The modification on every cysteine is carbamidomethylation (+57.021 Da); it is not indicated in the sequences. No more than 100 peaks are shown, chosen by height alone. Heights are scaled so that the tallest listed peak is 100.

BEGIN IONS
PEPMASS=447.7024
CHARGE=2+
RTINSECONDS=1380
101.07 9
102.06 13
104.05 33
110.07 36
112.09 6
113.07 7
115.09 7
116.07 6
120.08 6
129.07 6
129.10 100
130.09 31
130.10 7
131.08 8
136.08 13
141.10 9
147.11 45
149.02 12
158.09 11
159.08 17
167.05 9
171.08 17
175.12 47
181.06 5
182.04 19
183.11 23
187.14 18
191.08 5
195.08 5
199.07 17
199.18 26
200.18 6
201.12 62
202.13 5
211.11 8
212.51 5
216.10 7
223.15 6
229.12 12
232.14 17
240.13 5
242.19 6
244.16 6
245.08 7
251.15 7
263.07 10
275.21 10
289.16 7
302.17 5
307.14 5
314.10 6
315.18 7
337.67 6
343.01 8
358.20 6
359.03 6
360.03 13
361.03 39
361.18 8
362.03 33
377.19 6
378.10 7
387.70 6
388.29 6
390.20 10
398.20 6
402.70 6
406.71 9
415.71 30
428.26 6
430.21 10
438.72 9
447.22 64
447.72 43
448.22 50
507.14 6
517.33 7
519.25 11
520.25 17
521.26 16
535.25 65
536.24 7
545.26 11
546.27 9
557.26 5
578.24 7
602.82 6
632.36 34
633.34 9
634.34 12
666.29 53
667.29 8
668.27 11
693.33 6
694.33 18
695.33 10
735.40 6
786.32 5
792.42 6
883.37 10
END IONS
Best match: EVMSSEGR - 0.95
PTMs: none; Formula: C34H59N11O15S; Calculated mass: 893.3913 Da; Bond coverage: 5 of 7; Protein match: Ras-related protein Rap-2c (Rap2c, Q8BU31); Position in protein: 125-132; Taxon: Mus musculus; Measured neutral mass: 893.390 Da; Residues whose order the peaks leave open: E1-V2
Fragment annotation: 175.12 [y1], 232.14 [y2], 361.18 [y3], 535.25 [y5], 666.29 [y6], 229.12 [b2], 158.09 [y1-NH3], 430.21 [y4-H2O], 216.10 [y4-NH3^2], 211.11 [b2-H2O], 102.06 [a1], 201.12 [a2], 104.05 [immonium M], 112.09 [immonium R-NH3], 202.13 [a2 M+1], 667.29 [y6 M+1]

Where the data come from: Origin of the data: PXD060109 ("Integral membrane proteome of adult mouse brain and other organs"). The sample derives from Mus musculus. Recorded for this sample: genotype: wild type; material: intestine; extract: integral membrane fraction (carbonate-extracted); time: adult. Proteins were subjected to digestion with trypsin.